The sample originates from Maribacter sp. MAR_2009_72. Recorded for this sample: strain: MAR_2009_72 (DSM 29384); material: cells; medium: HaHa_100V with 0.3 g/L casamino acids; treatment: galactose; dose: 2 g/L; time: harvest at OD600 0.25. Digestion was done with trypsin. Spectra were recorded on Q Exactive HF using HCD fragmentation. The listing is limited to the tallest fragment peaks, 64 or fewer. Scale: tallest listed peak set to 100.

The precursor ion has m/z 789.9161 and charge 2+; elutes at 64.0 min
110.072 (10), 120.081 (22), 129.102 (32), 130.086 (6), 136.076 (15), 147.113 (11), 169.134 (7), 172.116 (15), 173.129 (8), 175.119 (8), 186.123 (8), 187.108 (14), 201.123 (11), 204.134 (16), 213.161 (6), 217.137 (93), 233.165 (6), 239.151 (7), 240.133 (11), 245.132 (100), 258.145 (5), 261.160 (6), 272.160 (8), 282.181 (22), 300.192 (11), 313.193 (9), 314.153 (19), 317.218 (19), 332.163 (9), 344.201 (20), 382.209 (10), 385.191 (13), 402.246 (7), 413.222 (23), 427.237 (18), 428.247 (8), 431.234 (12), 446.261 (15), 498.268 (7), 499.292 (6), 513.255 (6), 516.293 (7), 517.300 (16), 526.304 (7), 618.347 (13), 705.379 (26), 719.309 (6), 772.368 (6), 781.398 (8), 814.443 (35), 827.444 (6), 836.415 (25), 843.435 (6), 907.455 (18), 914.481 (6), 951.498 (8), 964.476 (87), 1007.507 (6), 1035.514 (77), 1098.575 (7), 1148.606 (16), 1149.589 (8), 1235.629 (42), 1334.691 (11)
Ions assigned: y1 +K (147.113), y2 +G (204.134), y3 +L (317.218), y4 +E (446.261), y5 +A (517.300), y6 +T (618.347), y7 +S (705.379), y8 +M (836.415), y9 +A (907.455), y10 +G (964.476), y11 +A (1035.514), y12 +L (1148.606), y13 +S (1235.629), y14 +V (1334.691), b2 +ML (245.132), b3 +V (344.201), b4 +S (431.234), y1-H2O (129.102), y1-NH3 (130.086), y2-H2O (186.123), y2-NH3 (187.108), y3-NH3 (300.192), y4-H2O (428.247), y5-H2O (499.292), b4-H2O (413.222), b5-H2O (526.304), a2 (217.137), precursor-NH3 2+ (781.398), internal-SL-CO (173.129), internal-SL (201.123), internal-LV (213.161), internal-SLA (272.160)
Interpretation: MLVSLAGAMSTAELGK
P(correct): 0.99
Modifications: none; Formula: C67H119N17O22S2; Calculated monoisotopic mass: 1577.8157 Da; Cleavages seen: 14 of 15; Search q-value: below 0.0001; Observed mass: 1577.818 Da